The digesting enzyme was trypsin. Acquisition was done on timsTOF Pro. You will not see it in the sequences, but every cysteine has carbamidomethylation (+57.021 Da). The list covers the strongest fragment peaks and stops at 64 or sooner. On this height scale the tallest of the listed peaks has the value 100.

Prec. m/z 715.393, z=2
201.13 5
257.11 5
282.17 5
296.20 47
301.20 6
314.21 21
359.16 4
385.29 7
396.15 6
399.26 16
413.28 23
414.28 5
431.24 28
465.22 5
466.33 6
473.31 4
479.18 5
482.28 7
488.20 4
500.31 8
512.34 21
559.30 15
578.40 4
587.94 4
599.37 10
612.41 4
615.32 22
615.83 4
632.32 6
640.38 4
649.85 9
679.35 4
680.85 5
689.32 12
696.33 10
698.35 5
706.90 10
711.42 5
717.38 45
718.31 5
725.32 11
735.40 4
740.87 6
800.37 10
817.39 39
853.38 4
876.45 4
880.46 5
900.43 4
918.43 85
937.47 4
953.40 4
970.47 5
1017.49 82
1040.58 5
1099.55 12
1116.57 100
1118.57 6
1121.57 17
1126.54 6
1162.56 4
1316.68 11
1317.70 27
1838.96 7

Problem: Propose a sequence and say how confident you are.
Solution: ISIVVTQEEHFK 0.99

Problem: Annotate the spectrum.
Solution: 201.13 = b2; 296.20 = b3-H2O; 314.21 = b3; 359.16 = int(TQE); 399.26 = int(SIVV); 413.28 = b4; 431.24 = y3; 488.20 = int(TQEE); 512.34 = b5; 615.32 = y10++; 649.85 = y11-H2O++; 689.32 = y5; 817.39 = y6; 900.43 = y7-H2O; 918.43 = y7; 1017.49 = y8; 1099.55 = y9-NH3; 1116.57 = y9; 1118.57 = b10-H2O; 1316.68 = y11

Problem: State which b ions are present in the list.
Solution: b2, b3, b4 and b5.